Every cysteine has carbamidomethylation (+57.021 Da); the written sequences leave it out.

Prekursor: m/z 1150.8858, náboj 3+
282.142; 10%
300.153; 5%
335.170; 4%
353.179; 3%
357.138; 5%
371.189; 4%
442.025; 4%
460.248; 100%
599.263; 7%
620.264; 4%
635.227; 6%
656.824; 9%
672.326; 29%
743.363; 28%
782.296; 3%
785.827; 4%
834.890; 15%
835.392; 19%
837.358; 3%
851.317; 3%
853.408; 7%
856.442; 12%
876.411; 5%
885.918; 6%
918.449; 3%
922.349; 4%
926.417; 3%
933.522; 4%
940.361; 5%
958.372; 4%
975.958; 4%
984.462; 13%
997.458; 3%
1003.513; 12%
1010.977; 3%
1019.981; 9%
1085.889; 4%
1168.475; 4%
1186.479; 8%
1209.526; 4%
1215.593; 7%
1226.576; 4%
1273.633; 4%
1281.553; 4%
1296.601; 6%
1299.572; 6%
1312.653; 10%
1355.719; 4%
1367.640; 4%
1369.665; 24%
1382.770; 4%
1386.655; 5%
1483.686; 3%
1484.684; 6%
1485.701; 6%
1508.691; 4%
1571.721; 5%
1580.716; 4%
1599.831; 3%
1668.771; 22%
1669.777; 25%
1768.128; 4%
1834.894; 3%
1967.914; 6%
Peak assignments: 460.25 [y_4]; 672.33 [y_6 +PD]; 743.36 [y_7 +A]; 856.44 [y_8 +I]; 1003.51 [y_9 +F]; 1215.59 [y_11 +PD]; 1312.65 [y_12 +P]; 656.82 [y_12 2+]; 1369.67 [y_13 +G]; 1484.68 [y_14 +D]; 1571.72 [y_15 +S]; 1668.77 [y_16 +P]; 834.89 [y_16 2+]; 1967.91 [y_19 +PTT]; 984.46 [y_19 2+]; 1019.98 [y_20 2+ +A]; 958.37 [b_9]; 1186.48 [b_11 +LD]; 1299.57 [b_12 +I]; 1483.69 [b_14 +IA]; 876.41 [y_17-H2O 2+]; 975.96 [y_19-NH3 2+]; 1010.98 [y_20-H2O 2+]; 1273.63 [y_25-H2O 2+]; 635.23 [b_6-H2O]; 782.30 [b_7-H2O]; 940.36 [b_9-H2O]; 1168.48 [b_11-H2O]; 1281.55 [b_12-H2O]; 300.15 [int. ALD]; 357.14 [int. PSDG]; 371.19 [int. APTT]; 599.26 [int. PTTPSD]; 835.39 [y_16 2+ isotope]; 1669.78 [y_16 isotope]
Sequence: SFTDSDFSALDIIAPTTPSDGPPDFIAPDPSTR (90%)
Modified residues: none | Mass error: +5.9 ppm | Cleavages seen: 16 of 32 | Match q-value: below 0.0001 | Protein's organism: Sparus aurata

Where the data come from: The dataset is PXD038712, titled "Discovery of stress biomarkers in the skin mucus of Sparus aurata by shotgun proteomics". This sample is of Sparus aurata origin. Sample conditions: material: skin mucus; treatment: hypoxia. Digested with trypsin. Instrument = Q Exactive.